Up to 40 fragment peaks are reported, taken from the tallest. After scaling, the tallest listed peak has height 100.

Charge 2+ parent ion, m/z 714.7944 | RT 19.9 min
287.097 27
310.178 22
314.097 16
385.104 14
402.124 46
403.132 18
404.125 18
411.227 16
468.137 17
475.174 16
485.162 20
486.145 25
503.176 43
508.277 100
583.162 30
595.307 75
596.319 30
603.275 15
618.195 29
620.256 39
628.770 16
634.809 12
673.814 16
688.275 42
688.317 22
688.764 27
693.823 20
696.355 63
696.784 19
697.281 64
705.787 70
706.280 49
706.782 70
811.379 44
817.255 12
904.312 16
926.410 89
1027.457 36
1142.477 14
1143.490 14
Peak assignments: y2 at 310.178, y3 at 411.227, y4 at 508.277, y5 at 595.307, y6 at 696.355, y7 at 811.379, y8 at 926.410, y9 at 1027.457, y10 at 1142.477, y11++ at 628.770, b3 at 287.097, b4 at 402.124, b5 at 503.176, b6 at 618.195, y11-NH3++ at 620.256, b4-NH3 at 385.104, b5-H2O at 485.162, b5-NH3 at 486.145, b8-NH3 at 817.255, precursor-H2O++ at 705.787, precursor-NH3++ at 706.280, precursor-NH3++ iso1 at 706.782, y10 iso1 at 1143.490
Putative peptide: DGNDTDDTSPTYK (confident, 99%)
Chemical formula: C57H85N15O28 | Mass error: +3.8 ppm | Intensity explained: 70% | Bond coverage: 10 of 12 | Observed mass: 1427.574 Da | Order taken from the database: D1-G2, Y12-K13

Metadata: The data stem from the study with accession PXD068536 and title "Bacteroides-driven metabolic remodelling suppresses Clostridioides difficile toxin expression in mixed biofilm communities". Taxon: Phocaeicola dorei CL02T00C15. Sample conditions: strain: CL02T00C15; medium: SAB+ broth. Digestion enzyme: trypsin. Data were collected on timsTOF Pro.